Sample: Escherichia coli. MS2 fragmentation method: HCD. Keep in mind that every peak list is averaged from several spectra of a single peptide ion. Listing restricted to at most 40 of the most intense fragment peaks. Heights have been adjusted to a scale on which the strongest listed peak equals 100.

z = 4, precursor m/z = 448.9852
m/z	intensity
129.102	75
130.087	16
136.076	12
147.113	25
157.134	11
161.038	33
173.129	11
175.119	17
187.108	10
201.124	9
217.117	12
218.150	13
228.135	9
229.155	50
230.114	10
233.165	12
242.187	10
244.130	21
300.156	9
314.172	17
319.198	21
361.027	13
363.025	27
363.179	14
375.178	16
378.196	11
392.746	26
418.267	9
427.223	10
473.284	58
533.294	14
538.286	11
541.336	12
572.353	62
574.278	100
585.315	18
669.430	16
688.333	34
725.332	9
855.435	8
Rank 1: AIRYNREEDIDVTAK, highly likely
Modifications: none
Elemental formula: C76H125N23O27
Monoisotopic mass: 1791.9115 Da
Cleavages seen: 6 of 14
Protein: Uncharacterized chaperone protein YegD (yegD, P36928)
Position in protein: 70-84
Residues whose order the peaks leave open: A1-D9
Interpreted peaks: 129.102 (y1-H2O) | 130.087 (y1-NH3) | 136.076 (immonium Y) | 147.113 (y1) | 157.134 (a2) | 201.124 (y2-NH3) | 218.150 (y2) | 319.198 (y3) | 418.267 (y4) | 533.294 (y5) | 574.278 (b9 2+) | 688.333 (b11 2+)